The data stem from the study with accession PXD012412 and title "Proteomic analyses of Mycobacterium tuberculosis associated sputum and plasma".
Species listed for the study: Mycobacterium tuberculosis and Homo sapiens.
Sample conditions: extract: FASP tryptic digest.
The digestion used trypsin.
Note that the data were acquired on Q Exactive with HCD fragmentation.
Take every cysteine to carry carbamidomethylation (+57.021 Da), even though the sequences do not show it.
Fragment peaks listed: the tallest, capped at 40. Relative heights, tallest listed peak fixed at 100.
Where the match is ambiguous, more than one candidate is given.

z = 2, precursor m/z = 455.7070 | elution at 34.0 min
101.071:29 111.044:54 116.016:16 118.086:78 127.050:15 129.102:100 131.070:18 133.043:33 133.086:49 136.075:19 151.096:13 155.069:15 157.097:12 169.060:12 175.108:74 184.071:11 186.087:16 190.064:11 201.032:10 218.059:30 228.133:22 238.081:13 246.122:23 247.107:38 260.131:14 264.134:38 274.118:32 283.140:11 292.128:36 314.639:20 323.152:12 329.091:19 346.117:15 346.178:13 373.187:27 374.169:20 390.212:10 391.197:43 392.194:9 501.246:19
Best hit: QYVQGCGV (0.98)
PTMs: only the fixed ones
Molecular formula: C38H59N11O13S
Mass error: -2.2 ppm
Matched intensity: 45%
Cleavages seen: 4 of 7
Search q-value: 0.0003
From protein: Lysozyme C (LYZ, P61626)
Residues: 141-148
Fragment matches: 101.07 a1+, 118.09 y1+, 133.04 imm. C(cam), 136.08 imm. Y, 157.10 y2-H2O+, 175.11 y2+, 264.13 a2+, 274.12 b2-H2O+, 292.13 b2+, 346.12 internal-QGC, 373.19 b3-H2O+, 374.17 b3-NH3+, 391.20 b3+, 501.25 b4-H2O+